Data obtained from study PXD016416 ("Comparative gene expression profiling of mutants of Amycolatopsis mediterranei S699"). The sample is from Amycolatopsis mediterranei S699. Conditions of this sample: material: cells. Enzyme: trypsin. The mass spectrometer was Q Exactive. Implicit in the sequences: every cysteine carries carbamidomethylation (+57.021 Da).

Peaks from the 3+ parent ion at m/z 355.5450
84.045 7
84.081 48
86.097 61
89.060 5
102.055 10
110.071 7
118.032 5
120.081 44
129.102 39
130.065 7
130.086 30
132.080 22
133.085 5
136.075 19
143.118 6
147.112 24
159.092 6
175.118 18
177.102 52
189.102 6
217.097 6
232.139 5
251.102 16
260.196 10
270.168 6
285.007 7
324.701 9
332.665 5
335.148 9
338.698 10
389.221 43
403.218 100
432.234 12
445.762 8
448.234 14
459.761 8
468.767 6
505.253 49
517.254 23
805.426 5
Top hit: RRLSYEIK
Assignment confidence: fairly confident
Chemical formula: C47H81N15O13; Monoisotopic mass: 1063.6138 Da; Error: -0.6 ppm; Explained intensity: 49%; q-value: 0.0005; Neutral mass: 1063.613 Da
Fragment annotation: 403.218 b6++, 86.097 immonium L/I, 84.081 immonium K-NH3, 129.102 y1-H2O, 130.086 y1-NH3, 147.112 y1, 136.075 immonium Y, 102.055 immonium E, 338.698 b5++, 260.196 y2, 459.761 b7++, 445.762 y7-H2O++, 84.045 immonium E-H2O, 805.426 b6